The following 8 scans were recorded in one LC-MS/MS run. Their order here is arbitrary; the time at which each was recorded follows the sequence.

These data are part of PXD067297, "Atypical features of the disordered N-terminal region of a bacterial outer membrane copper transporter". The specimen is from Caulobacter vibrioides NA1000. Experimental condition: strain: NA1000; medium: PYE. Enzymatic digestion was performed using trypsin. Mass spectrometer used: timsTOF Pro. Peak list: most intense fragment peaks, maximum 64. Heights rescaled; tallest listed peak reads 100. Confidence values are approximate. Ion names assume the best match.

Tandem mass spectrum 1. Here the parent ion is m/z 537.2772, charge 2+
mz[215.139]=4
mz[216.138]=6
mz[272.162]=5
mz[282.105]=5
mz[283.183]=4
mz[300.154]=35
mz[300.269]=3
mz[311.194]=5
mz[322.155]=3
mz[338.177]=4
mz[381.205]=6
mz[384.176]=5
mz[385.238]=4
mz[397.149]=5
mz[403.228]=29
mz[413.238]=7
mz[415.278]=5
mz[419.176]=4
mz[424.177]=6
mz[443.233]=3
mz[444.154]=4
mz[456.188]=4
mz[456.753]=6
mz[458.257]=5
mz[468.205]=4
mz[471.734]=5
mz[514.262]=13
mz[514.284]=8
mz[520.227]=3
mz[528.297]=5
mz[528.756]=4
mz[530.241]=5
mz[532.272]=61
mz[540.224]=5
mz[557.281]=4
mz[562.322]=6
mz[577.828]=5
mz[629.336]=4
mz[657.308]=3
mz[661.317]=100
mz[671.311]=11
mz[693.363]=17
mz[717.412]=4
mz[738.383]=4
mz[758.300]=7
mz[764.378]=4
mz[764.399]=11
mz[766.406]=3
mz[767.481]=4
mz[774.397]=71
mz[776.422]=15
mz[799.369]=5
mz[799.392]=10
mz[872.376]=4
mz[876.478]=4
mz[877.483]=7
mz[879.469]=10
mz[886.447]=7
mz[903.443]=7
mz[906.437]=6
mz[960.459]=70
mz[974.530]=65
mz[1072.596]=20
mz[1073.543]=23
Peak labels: 272.162 a3, 300.154 b3, 322.155 y5-H2O^2+, 403.228 y3, 413.238 b4, 471.734 y8-H2O^2+, 514.262 y4-H2O, 532.272 y4, 661.317 y5, 774.397 y6, 903.443 y7, 960.459 y8, 1073.543 parent
Rank 1: LGELEEVER
Estimated confidence: very strong, 99%
Competing matches: none close
Further peaks fit a co-eluting peptide: VPIAMSQTVK, charge 2, m/z 537.31; its peaks: 693.363 y6, 764.399 y7, 877.483 y8, 974.530 y9
Retention time: 25.1 min

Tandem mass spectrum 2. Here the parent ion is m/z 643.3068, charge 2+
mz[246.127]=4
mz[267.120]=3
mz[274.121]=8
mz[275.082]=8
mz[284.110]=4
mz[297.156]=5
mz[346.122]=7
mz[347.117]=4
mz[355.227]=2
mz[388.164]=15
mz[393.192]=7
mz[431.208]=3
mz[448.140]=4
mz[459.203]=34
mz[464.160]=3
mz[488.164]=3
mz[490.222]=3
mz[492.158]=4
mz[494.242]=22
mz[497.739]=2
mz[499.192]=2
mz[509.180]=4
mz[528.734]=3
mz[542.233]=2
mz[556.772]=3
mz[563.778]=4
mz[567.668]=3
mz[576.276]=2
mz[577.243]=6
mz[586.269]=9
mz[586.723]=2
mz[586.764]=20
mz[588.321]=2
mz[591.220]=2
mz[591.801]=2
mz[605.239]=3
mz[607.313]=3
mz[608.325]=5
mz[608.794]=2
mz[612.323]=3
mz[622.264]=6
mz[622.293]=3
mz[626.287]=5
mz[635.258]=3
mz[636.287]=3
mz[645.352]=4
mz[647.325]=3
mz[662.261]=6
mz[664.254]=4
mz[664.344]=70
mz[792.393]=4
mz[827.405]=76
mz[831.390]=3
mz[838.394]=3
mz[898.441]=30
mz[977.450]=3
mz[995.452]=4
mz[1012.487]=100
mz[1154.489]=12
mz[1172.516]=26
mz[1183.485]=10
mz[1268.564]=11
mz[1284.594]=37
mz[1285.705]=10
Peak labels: 246.127 a2, 274.121 b2, 275.082 C(cam)N internal, 388.164 b3, 393.192 y3, 431.208 a4, 459.203 b4, 494.242 y4, 497.739 y9-H2O^2+, 509.180 C(cam)NAY internal, 586.764 y10^2+, 605.239 b5-NH3, 622.264 b5, 647.325 y6-NH3, 662.261 b6-NH3, 664.344 y6, 827.405 y7, 898.441 y8, 995.452 y9-NH3, 1012.487 y9, 1172.516 y10
Rank 1: LC(cam)NAYGLTMSR
Estimated confidence: very strong, 99%
Competing matches: none close
Retention time: 29.1 min

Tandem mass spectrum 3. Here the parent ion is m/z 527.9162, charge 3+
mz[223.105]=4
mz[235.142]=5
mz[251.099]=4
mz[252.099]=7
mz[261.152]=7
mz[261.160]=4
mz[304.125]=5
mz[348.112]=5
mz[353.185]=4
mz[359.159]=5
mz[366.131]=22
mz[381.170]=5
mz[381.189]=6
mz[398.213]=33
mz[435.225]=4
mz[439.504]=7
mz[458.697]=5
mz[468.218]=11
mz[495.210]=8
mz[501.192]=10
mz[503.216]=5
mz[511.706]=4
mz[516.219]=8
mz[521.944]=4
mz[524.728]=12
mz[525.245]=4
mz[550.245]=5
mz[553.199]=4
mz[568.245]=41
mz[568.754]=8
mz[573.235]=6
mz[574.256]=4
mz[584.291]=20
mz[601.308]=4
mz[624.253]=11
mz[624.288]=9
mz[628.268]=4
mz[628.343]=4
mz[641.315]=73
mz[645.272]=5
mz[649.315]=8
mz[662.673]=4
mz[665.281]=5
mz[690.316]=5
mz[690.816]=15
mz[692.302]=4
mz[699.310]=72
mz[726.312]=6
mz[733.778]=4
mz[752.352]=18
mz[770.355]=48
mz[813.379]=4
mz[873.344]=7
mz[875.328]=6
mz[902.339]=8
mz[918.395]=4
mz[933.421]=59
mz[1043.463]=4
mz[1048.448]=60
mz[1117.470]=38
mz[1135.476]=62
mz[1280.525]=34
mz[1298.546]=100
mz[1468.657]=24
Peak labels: 261.152 y2, 366.131 YSD internal, 381.189 y3-NH3, 398.213 y3, 458.697 y7-NH3^2+, 495.210 GWHN internal, 516.219 y8-NH3^2+, 524.728 y8^2+, 568.245 y9^2+, 584.291 y4, 624.288 y5-NH3, 641.315 y5, 649.315 b6, 699.310 y11^2+, 726.312 y12-NH3^2+, 752.352 y6-H2O, 770.355 y6, 933.421 y7, 1048.448 y8, 1117.470 y9-H2O, 1135.476 y9, 1280.525 y10-H2O, 1298.546 y10, 1468.657 y12
Rank 1: LAVYSDYEGWHNK
Estimated confidence: very strong, 99%
Competing matches: none close
Retention time: 29.1 min

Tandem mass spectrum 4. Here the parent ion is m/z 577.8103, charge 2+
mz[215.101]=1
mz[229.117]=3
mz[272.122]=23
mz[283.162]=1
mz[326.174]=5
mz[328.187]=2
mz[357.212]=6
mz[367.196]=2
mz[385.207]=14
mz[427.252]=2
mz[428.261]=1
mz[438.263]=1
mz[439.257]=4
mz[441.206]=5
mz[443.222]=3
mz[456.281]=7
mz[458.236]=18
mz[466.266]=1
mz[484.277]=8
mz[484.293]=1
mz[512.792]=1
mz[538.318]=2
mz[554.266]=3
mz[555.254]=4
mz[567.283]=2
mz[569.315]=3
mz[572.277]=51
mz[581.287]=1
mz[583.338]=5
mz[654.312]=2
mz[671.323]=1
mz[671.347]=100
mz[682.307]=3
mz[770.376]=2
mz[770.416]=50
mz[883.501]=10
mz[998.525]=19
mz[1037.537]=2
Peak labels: 215.101 VD internal, 229.117 DL internal, 272.122 b3, 328.187 VDL internal, 357.212 a4, 367.196 b4-H2O, 385.207 b4, 427.252 VDLV internal, 441.206 y4-NH3, 456.281 a5, 458.236 y4, 466.266 b5-H2O, 484.277 b5, 554.266 y5-H2O, 555.254 y5-NH3, 572.277 y5, 583.338 b6, 671.347 y6, 770.416 y7, 883.501 y8, 998.525 y9
Rank 1: GVDLVVNPGER
Estimated confidence: very strong, 99%
Competing matches: none close
Retention time: 30.0 min

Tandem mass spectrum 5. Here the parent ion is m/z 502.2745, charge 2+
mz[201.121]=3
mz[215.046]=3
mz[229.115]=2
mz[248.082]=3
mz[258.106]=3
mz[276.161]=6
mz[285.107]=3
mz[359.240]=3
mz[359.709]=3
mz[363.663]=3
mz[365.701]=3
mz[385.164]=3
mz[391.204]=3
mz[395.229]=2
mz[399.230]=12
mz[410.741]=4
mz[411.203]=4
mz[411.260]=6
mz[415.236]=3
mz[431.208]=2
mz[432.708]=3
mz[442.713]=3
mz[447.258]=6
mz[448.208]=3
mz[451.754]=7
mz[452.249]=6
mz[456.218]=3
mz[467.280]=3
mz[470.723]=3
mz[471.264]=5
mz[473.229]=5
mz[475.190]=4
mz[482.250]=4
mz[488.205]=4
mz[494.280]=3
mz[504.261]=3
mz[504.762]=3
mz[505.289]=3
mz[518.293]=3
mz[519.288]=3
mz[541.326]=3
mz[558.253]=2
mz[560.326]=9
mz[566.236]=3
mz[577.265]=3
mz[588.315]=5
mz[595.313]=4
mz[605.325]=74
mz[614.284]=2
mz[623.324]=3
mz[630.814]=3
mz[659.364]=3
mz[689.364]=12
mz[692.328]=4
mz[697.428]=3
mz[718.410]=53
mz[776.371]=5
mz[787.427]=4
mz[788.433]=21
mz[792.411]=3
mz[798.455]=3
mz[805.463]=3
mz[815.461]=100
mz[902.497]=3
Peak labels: 359.709 y6^2+, 399.230 b4, 411.260 PLSL internal, 451.754 y8^2+, 518.293 y4, 605.325 y5, 718.410 y6, 815.461 y7, 902.497 y8
Rank 1: TSPLSLETR
Estimated confidence: very strong, 99%
Competing matches: none close
Retention time: 26.2 min

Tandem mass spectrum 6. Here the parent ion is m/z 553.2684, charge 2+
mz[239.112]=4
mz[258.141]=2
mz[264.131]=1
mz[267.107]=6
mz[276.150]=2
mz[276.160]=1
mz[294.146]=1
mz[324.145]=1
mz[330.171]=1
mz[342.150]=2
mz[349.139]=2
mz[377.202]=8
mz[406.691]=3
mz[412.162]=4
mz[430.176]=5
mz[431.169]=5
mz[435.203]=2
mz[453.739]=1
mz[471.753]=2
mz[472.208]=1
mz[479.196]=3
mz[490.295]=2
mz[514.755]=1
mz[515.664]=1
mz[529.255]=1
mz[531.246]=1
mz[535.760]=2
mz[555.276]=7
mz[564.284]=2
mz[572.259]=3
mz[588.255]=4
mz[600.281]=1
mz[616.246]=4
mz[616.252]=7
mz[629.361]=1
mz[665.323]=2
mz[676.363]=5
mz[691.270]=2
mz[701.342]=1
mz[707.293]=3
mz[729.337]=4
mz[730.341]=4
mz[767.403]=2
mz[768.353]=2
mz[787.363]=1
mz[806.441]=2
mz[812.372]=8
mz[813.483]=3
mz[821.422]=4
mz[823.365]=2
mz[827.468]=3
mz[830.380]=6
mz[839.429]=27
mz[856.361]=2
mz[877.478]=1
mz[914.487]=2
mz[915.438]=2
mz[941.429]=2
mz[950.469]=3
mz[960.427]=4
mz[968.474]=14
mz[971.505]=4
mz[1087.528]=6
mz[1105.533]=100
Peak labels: 239.112 a2, 258.141 y2-H2O, 267.107 b2, 276.160 y2, 330.171 y5-NH3^2+, 377.202 y3, 406.691 b6-H2O^2+, 412.162 b3-H2O, 430.176 b3, 479.196 EYW internal, 490.295 y4, 564.284 YWLT internal, 588.255 a4, 616.252 b4, 676.363 y5, 701.342 a5, 729.337 b5, 812.372 b6-H2O, 821.422 y6-H2O, 830.380 b6, 839.429 y6, 941.429 b7-H2O, 950.469 y7-H2O, 968.474 y7, 1105.533 parent
Rank 1: HEYWLTEK
Estimated confidence: very strong, 99%
Competing matches: none close
Retention time: 23.7 min

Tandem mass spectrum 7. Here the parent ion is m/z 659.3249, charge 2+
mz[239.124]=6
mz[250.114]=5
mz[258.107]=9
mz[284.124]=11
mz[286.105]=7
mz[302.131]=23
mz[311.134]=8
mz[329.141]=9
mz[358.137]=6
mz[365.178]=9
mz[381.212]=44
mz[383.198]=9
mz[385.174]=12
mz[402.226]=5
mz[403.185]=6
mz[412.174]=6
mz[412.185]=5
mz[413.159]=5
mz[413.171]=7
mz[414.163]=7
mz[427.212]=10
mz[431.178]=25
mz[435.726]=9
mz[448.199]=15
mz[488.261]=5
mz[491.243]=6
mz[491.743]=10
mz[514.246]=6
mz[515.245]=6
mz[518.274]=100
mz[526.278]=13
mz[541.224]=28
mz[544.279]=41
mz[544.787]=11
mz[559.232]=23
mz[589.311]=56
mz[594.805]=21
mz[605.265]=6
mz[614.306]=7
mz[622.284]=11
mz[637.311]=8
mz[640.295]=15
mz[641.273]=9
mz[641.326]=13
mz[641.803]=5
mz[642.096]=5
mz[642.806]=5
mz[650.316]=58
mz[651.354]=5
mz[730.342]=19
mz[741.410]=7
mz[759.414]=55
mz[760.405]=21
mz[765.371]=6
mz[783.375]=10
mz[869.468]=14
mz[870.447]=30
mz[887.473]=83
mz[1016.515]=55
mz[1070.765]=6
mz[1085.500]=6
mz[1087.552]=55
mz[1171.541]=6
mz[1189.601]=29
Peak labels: 258.107 EQ internal, 284.124 b3-H2O, 302.131 b3, 381.212 y3, 403.185 a4, 413.171 b4-H2O, 427.212 AAHF internal, 431.178 b4, 435.726 y8-NH3^2+, 518.274 y4, 541.224 b5-H2O, 544.279 y10^2+, 559.232 b5, 589.311 y5, 594.805 y11^2+, 640.295 b6-H2O, 641.273 b6-NH3, 650.316 parent-H2O^2+, 741.410 y7-H2O, 759.414 y7, 869.468 y8-H2O, 870.447 y8-NH3, 887.473 y8, 1016.515 y9, 1087.552 y10, 1171.541 b11
Rank 1: ETAEQVAAHFSK
Estimated confidence: very strong, 99%
Competing matches: none close
Retention time: 23.8 min

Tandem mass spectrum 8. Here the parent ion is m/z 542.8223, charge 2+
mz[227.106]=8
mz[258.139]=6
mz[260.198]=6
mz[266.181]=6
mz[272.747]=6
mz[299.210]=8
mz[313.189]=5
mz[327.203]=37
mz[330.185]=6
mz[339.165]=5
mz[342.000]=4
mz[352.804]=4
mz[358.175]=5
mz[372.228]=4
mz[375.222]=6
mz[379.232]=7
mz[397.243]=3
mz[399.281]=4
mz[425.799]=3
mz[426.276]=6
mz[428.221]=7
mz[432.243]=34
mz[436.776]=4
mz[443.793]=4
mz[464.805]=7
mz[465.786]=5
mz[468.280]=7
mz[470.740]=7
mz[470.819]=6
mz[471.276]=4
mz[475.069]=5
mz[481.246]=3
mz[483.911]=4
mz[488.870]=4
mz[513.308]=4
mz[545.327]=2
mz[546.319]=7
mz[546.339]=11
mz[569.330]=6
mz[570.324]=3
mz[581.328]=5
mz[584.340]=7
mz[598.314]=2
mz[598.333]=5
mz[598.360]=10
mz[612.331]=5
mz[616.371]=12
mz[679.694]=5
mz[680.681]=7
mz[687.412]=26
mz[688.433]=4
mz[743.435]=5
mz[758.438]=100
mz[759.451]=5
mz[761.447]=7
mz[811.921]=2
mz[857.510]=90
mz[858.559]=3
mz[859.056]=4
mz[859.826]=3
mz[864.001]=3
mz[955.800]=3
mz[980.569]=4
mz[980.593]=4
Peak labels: 260.198 y2, 299.210 a3, 313.189 VAAA internal, 327.203 b3, 375.222 y3, 432.243 y4, 545.327 y5, 598.360 y6-H2O, 616.371 y6, 687.412 y7, 758.438 y8, 857.510 y9
Rank 1: NLVAAALGDLK
Estimated confidence: very strong, 99%
Competing matches: none close
Retention time: 44.3 min